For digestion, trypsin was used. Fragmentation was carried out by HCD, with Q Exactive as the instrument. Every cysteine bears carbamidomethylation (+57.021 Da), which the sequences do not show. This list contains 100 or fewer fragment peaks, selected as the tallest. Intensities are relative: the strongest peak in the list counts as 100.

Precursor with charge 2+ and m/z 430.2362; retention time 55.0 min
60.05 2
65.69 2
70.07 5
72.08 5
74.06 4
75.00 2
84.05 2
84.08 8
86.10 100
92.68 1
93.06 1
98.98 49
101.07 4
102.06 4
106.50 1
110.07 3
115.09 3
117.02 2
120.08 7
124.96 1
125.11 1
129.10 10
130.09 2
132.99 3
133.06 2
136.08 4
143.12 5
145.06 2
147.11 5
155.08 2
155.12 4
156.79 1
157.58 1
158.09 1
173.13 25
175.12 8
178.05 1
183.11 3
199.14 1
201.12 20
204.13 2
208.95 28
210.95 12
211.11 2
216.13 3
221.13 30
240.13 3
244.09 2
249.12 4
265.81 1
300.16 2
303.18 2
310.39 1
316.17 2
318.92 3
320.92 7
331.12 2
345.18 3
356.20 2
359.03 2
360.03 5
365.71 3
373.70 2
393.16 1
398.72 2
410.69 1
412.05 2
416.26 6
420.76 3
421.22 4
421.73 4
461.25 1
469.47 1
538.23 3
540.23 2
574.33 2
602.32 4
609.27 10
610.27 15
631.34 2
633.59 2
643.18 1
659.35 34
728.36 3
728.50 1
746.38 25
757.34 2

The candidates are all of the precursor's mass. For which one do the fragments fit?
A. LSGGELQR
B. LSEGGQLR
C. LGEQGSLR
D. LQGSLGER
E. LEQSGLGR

LSGGELQR, option A.

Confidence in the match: almost certain, 99%
Fragment ions: 175.12 = y1 | 303.18 = y2 | 416.26 = y3 | 602.32 = y5 | 659.35 = y6 | 746.38 = y7 | 373.70 = y7++ | 201.12 = b2 | 158.09 = y1-NH3 | 728.36 = y7-H2O | 183.11 = b2-H2O | 240.13 = b3-H2O | 173.13 = a2 | 145.06 = internal-SG | 244.09 = internal-GGE | 300.16 = internal-GEL | 331.12 = internal-SGGE | 60.05 = imm(S) | 84.05 = imm(E-H2O) | 86.10 = imm(L/I) | 101.07 = imm(Q) | 102.06 = imm(E)